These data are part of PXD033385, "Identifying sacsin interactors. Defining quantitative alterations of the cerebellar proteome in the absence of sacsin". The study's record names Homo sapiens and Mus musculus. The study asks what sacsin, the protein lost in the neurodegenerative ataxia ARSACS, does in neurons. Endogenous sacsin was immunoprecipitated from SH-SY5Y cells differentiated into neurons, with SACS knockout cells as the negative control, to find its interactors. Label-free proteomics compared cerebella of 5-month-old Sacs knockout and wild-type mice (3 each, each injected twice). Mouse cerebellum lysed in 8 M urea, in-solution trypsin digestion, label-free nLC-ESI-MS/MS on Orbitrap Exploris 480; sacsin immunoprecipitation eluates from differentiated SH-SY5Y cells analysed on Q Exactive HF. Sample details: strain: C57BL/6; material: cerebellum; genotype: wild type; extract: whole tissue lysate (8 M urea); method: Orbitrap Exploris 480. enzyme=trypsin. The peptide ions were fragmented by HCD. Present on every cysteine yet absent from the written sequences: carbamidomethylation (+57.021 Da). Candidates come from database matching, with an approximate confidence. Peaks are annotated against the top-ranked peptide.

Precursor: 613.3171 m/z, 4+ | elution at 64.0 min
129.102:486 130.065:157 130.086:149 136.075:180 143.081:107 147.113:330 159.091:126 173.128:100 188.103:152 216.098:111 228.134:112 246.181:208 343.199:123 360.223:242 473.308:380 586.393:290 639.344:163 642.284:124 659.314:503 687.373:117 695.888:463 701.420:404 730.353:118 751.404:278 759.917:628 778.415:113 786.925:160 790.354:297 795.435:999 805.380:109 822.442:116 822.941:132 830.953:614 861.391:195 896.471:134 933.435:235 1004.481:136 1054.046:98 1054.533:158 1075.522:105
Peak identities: 147.11 y1, 246.18 y2, 360.22 y3, 473.31 y4, 586.39 y5, 701.42 y6, 639.34 y10++, 695.89 y11++, 759.92 y12++, 795.44 y13++, 830.95 y14++, 896.47 y15++, 216.10 b2, 659.31 b5, 790.35 b6, 861.39 b7, 129.10 y1-H2O, 130.09 y1-NH3, 343.20 y3-NH3, 687.37 y11-NH3++, 751.40 y12-NH3++, 786.93 y13-NH3++, 822.44 y14-NH3++, 642.28 b5-NH3, 188.10 a2, 143.08 int. AA, 228.13 int. LN, 136.08 immonium Y, 159.09 immonium W, 822.94 y14-NH3++ iso1
Putative peptide: NTKWEMAAQLREYQDLLNVK
ID confidence: 0.99
Share of listed intensity explained: 86%
Order not fixed by the main ion series: N1-T2, K3-E5, R11-Q14